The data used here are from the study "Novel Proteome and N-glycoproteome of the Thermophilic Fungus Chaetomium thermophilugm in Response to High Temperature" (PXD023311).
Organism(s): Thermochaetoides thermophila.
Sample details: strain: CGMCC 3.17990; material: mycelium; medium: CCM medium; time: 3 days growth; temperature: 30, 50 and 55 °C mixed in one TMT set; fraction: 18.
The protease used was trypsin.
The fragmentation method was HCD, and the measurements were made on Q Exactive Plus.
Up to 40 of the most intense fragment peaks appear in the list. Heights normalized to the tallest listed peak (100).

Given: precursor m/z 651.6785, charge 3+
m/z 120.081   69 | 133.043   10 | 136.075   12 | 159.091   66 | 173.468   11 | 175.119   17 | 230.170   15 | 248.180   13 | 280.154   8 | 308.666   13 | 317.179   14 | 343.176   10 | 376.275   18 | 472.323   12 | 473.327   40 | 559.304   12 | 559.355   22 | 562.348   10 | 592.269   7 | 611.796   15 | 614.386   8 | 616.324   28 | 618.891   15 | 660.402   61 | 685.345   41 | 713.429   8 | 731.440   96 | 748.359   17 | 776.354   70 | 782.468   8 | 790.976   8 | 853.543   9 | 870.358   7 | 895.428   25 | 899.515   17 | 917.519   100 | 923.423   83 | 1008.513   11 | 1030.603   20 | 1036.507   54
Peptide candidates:
1. [TMT6plex]-SNQGC[Carbamidomethyl]FLWATSAILR [0.99]
Precursor mass error: -0.2 ppm
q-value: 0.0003
Protein's organism: Chaetomium thermophilum
Order not shown by the fragments: S1-Q3, A12-L14
Ions assigned: Imm-F 120.081; Imm-C(cam) 133.043; Imm-W 159.091; y1 175.119; tag ion 230.170; y4 472.323; b3 559.304; y5 559.355; b4 616.324; y6 660.402; y7-18 713.429; y7 731.440; a5 748.359; b5 776.354; a6 895.428; y8-18 899.515; y8 917.519; b6 923.423; a7 1008.513; y9 1030.603; b7 1036.507